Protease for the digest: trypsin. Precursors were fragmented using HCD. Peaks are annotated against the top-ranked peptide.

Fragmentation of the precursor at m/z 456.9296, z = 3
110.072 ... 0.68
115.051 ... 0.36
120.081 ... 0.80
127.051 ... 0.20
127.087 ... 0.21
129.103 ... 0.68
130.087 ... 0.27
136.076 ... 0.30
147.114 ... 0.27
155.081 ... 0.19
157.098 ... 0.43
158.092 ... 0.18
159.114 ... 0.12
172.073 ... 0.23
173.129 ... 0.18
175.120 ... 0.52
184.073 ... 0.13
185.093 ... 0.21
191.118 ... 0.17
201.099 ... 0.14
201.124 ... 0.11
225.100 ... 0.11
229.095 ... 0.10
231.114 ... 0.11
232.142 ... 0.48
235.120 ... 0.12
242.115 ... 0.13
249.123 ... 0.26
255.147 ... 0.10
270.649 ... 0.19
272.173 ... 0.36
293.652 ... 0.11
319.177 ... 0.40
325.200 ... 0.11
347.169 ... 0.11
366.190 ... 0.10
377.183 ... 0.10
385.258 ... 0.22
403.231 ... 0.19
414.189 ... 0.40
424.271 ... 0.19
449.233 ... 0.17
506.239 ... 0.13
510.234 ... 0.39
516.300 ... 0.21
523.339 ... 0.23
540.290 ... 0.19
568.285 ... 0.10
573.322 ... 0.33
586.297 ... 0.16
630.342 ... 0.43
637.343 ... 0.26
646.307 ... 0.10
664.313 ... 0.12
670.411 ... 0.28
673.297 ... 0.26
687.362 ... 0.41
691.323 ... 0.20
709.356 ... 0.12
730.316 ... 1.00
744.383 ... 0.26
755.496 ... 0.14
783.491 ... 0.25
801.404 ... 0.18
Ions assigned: 147.11: y1; 449.23: y4; 586.30: y5; 293.65: y5^2+; 325.20: b3; 424.27: b4; 523.34: b5; 670.41: b6; 783.49: b7; 129.10: y1-H2O; 130.09: y1-NH3; 568.29: y5-H2O; 755.50: a7; 110.07: imm(H); 120.08: imm(F)
Proposed peptide: RPAVVFLHSTNK, secure, 99%
Mods: none
Formula: C62H101N19O16
Monoisotopic mass: 1367.7674 Da
Explained intensity: 27%
Bond coverage: 7 of 11
Looks chimeric with: SPGYYDGR (2+), giving 175.12: y1; 185.09: b2; 232.14: y2; 242.12: b3; 347.17: y3; 510.23: y4; 673.30: y5; 730.32: y6